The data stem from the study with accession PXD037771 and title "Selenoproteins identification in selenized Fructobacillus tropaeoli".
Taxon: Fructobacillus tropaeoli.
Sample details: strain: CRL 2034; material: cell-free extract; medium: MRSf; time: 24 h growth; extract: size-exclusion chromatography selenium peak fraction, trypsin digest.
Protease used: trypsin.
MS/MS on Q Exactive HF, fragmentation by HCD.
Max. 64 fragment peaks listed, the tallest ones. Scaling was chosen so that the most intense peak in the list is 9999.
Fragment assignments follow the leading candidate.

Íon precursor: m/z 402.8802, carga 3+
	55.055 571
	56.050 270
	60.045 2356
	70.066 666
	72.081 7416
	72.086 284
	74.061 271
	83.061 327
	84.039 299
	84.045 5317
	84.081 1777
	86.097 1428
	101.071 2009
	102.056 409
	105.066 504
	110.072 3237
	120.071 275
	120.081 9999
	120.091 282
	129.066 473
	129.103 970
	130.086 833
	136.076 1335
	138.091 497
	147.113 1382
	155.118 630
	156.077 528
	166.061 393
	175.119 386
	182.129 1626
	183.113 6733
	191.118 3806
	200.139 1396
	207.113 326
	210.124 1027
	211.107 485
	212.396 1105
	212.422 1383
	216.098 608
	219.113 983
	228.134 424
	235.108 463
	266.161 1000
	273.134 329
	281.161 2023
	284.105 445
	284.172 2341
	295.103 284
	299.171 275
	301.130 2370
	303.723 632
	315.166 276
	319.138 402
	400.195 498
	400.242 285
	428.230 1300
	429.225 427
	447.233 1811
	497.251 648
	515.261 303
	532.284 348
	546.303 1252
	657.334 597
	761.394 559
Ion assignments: immonium S at 60.045, immonium V at 72.081, y(1)²⁺ at 74.061, immonium Q-NH3 at 84.045, immonium K-NH3 at 84.081, a(1) at 101.071, immonium H at 110.072, immonium F at 120.081, y(1)-H2O at 129.103, y(1)-NH3 at 130.086, immonium Y at 136.076, y(1) at 147.113, internal AF-CO at 191.118, a(2) at 200.139, internal FS-CO at 207.113, b(2)-H2O at 210.124, b(2)-NH3 at 211.107, internal SQ at 216.098, internal AF at 219.113, b(2) at 228.134, internal FS at 235.108, y(2)-H2O at 266.161, internal YH-CO at 273.134, b(3)-H2O at 281.161, y(2) at 284.172, b(3) at 299.171, internal YH at 301.130, internal SQV at 315.166, internal VYH at 400.195, b(4)-H2O at 428.230, y(3)-H2O at 429.225, y(3) at 447.233, b(5)-H2O at 515.261, y(4) at 546.303, y(5)-NH3 at 657.334, y(6) at 761.394
Peptide: QVAFSQVYHK (firm)
Formula: C56H83N15O15
Calculated mass: 1205.6193 Da
Mass error: -0.4 ppm
Intensity explained: 74%
Cleavages seen: 7 of 9
Order not fixed by the main ion series: Q1-V2, S5-Q6